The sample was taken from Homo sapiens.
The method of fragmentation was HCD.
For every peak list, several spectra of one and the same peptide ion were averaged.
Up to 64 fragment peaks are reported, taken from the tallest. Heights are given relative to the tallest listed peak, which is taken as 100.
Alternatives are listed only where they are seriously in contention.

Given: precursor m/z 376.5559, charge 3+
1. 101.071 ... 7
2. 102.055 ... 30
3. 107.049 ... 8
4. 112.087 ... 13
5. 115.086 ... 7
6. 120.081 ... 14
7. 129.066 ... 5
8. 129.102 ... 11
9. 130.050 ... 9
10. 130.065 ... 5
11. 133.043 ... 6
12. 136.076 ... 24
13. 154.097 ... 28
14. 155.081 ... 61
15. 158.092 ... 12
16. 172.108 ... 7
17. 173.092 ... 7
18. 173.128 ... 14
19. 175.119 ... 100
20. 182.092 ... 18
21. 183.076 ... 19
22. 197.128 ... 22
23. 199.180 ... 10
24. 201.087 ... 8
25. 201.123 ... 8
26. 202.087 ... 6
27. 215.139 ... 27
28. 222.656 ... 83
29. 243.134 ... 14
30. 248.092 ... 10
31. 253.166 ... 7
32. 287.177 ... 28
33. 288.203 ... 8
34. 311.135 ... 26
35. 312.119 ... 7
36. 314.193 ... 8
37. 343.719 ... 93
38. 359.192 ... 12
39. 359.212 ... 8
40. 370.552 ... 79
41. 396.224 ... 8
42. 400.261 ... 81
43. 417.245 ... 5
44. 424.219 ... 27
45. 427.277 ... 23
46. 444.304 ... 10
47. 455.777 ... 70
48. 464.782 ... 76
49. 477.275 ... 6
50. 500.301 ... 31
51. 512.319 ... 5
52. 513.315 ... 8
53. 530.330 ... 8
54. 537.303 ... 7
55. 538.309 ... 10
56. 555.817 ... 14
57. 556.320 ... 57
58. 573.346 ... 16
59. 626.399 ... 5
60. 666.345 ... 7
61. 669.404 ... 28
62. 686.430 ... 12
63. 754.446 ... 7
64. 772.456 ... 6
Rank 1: QAEIIELRR
Match confidence: 99%
Elemental formula: C48H86N16O15
Monoisotopic mass: 1126.6459 Da
Intensity explained: 75%
Order not shown by the fragments: L7-R8
Annotation: 175.119 = y1 | 343.719 = y5^2+ | 222.656 = y3^2+ | 400.261 = y6^2+ | 370.552 = precursor-18^3+ | 464.782 = y7^2+ | 455.777 = y7-18^2+ | 556.320 = y4-17 | 500.301 = y8^2+ | 102.055 = immonium E | 287.177 = y4^2+ | 669.404 = y5-17 | 424.219 = b4-18 | 215.139 = int. EI-28 | 311.135 = b3-18 | 427.277 = y3-17 | 183.076 = b2-17 | 182.092 = b2-18 | 573.346 = y4 | 243.134 = int. EI | 112.087 = immonium R-17 | 158.092 = y1-17 | 686.430 = y5 | 444.304 = y3 | 201.087 = int. AE | 314.193 = y2-17 | 537.303 = b5-18 | 666.345 = b6-18 | 312.119 = b3-17 | 101.071 = a1 | 173.092 = int. AE-28 | 172.108 = a2 | 477.275 = b8^2+ | 512.319 = int. IELR